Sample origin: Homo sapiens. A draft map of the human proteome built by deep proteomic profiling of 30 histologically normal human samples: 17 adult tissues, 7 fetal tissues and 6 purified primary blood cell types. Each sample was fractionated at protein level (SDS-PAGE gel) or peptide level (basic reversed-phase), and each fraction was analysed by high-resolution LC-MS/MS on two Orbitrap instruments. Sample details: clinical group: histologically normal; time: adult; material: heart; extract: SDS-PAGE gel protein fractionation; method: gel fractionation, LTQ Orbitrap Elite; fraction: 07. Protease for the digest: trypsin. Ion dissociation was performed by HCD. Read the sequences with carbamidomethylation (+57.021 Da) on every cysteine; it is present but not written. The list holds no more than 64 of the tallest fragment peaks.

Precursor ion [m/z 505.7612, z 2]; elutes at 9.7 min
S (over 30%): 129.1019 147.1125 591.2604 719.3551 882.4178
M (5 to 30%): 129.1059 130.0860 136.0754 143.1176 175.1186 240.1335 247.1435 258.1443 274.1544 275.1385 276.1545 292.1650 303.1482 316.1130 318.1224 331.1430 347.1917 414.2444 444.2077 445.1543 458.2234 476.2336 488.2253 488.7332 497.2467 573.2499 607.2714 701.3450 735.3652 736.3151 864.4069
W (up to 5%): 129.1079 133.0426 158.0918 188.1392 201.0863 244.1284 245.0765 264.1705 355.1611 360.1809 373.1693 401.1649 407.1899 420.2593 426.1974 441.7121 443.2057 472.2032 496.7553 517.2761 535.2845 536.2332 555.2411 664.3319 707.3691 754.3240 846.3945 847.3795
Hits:
1. KYKDEAEK 0.99
Calculated monoisotopic mass: 1009.5080 Da; Share of listed intensity explained: 77%; Taxon: Homo sapiens; Measured neutral mass: 1009.508 Da; Residues the ladder does not order: none
Interpreted peaks:
ion	m/z
y1	147.11
y2	276.15
y3	347.19
y4	476.23
y5	591.26
y6	719.36
y6 2+	360.18
y7	882.42
y7 2+	441.71
b2	292.17
b3	420.26
b4	535.28
b5	664.33
b6	735.37
b7	864.41
y1-H2O	129.10
y1-NH3	130.09
y2-H2O	258.14
y4-H2O	458.22
y5-H2O	573.25
y6-H2O	701.35
b2-H2O	274.15
b2-NH3	275.14
b4-H2O	517.28
b7-H2O	846.39
b7-NH3	847.38
a2	264.17
a6	707.37
precursor-H2O 2+	496.76
precursor-NH3 2+	497.25
int EA	201.09
int KD	244.13
int DE	245.08
int DEA	316.11
int KDE-H2O	355.16
int KDE	373.17
int YKD	407.19
int KDEA	444.21
int DEAE	445.15
int YKDE	536.23
imm Y	136.08